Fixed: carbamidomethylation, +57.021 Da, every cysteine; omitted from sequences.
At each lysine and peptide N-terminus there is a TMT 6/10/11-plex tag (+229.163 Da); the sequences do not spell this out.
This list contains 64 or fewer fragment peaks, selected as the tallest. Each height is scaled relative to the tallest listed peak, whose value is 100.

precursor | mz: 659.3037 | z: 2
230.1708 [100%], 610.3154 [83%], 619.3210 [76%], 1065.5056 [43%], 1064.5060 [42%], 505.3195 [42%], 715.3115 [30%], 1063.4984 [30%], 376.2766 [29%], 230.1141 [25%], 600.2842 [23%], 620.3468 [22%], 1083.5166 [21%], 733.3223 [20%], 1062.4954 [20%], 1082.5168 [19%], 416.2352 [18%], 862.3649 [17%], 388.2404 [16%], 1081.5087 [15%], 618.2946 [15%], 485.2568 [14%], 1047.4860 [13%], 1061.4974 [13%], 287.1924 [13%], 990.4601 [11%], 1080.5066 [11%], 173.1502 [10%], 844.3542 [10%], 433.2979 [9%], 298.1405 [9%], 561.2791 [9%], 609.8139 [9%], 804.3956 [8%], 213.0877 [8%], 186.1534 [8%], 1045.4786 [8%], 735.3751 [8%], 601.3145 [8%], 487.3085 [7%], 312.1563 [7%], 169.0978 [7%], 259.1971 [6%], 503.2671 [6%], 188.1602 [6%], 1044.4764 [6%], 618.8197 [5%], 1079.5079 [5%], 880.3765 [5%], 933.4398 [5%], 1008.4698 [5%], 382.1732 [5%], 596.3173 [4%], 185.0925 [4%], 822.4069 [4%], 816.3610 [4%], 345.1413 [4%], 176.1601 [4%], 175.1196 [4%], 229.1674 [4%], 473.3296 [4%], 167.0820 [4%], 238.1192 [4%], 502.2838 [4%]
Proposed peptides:
  GES[Phospho]DDEK - 99%
PTMs: phosphorylation on S3 | Formula: C45[13C]8H87N10[15N]2O24P | Monoisotopic mass: 1316.5903 Da | Measured neutral mass: 1316.593 Da
What each peak is: tag ion 230.1708, a_1 259.1971, b_1 287.1924, y_1 376.2766, a_2 388.2404, b_2 416.2352, b_3-98 485.2568, y_2-18 487.3085, y_2 505.3195, b_4-98 600.2842, parent-98(2+) 610.3154, y_3 620.3468, b_5-98 715.3115, y_4 735.3751, y_5-98 804.3956, b_6-98 844.3542, y_6-98 933.4398

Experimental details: Source organism: Mus musculus. The study examines signaling changes underlying beta-cell dysfunction in obese diabetic db/db mice and their recovery toward a normal phenotype when moved from a hyperglycemic to a euglycemic environment. Pancreatic islets from db/db and wild-type mice were profiled by TMT-based quantitative phosphoproteomics and sialylated N-glycopeptide proteomics. Islet proteins digested, TMT labeled, sequential TiO2 enrichment of phosphopeptides and formerly sialylated N-linked glycopeptides; LC-MS/MS on Orbitrap Fusion Lumos and Q Exactive HF.